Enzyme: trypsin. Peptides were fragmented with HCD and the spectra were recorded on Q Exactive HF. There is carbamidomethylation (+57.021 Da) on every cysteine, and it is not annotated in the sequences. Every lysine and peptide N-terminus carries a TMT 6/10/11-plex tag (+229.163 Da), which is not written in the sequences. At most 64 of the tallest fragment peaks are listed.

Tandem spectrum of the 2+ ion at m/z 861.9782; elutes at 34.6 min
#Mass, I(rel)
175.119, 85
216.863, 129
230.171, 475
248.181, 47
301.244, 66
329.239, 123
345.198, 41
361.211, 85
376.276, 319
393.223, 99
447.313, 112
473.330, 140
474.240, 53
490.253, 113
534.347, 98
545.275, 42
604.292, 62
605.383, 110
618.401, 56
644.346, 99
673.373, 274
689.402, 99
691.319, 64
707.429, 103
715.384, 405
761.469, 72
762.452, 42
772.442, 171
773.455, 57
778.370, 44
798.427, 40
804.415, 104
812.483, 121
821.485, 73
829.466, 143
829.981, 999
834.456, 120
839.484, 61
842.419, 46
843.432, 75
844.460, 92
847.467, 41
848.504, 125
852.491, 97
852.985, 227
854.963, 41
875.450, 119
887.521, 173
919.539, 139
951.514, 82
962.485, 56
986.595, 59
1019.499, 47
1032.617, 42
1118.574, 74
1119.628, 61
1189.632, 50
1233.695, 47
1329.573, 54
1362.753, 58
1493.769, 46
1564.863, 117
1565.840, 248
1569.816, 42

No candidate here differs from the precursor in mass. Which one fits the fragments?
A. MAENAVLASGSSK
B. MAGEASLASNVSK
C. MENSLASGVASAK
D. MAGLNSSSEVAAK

C - MENSLASGVASAK. The matched b and y ions number 3 for A, 3 for B, 20 for C and 4 for D.

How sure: high, 99%
Peak labels: 376.276 [y1], 447.313 [y2], 534.347 [y3], 605.383 [y4], 761.469 [y6], 848.504 [y7], 919.539 [y8], 1032.617 [y9], 1233.695 [y11], 1362.753 [y12], 361.211 [b1], 490.253 [b2], 604.292 [b3], 691.319 [b4], 804.415 [b5], 875.450 [b6], 962.485 [b7], 1019.499 [b8], 1118.574 [b9], 1189.632 [b10], 673.373 [y12-17^2+], 852.985 [precursor-18^2+], 230.171 [whole tag]